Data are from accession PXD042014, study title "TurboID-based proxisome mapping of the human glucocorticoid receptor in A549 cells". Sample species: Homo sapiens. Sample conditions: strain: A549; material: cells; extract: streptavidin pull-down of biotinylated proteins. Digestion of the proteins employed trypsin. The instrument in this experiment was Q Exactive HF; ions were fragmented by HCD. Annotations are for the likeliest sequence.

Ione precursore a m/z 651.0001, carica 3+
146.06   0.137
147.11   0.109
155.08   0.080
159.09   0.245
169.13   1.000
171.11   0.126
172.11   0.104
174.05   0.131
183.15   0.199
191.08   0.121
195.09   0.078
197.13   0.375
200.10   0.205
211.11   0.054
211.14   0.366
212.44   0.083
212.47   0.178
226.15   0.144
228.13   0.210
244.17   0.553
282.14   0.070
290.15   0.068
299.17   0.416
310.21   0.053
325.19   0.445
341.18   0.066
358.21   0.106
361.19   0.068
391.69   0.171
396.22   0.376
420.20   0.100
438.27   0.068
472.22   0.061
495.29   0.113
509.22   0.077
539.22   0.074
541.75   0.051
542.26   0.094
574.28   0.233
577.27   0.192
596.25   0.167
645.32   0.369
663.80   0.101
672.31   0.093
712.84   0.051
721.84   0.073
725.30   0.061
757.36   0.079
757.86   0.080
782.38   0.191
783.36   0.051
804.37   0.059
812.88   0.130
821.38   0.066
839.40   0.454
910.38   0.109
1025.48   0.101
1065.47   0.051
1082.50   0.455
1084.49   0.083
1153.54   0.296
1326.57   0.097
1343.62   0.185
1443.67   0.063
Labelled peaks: 169.13 = internal PV-28; 244.17 = y2; 1082.50 = y10; 839.40 = y8; 325.19 = internal PVQ; 299.17 = internal VQA; 396.22 = internal PVQA; 197.13 = internal PV; 645.32 = y6; 211.14 = b2; 1153.54 = y11; 159.09 = imm W; 574.28 = y5; 228.13 = internal VQ; 200.10 = internal QA; 183.15 = a2; 577.27 = y11^2; 782.38 = y7; 1343.62 = y12; 391.69 = y7^2; 226.15 = y2-18; 812.88 = y15-17^2; 171.11 = internal AV; 495.29 = internal PVQAV; 147.11 = y1; 358.21 = y3; 172.11 = internal QA-28; 1025.48 = y9; 663.80 = y12-17^2; 420.20 = y8^2; 1326.57 = y12-17; 672.31 = y12^2; 757.86 = y14^2 iso1; 757.36 = y14^2; 195.09 = internal GH; 721.84 = y13^2; 361.19 = internal AVW[Trp->Kynurenin]; 290.15 = internal VW[Trp->Kynurenin]; 438.27 = b4; 341.18 = y3-17; 310.21 = b3; 541.75 = y10^2; 1065.47 = y10-17; 712.84 = y13-18^2
Ranking:
- IPVQAVW[Trp->Kynurenin]AGWGHASENPK	fairly high
Modifications: oxidation to kynurenine on W7; Elemental formula: C89H131N25O25; Intensity explained: 83%; Backbone bonds with an ion: 15 of 17; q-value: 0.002; Order not fixed by the main ion series: I1-P2, S14-E15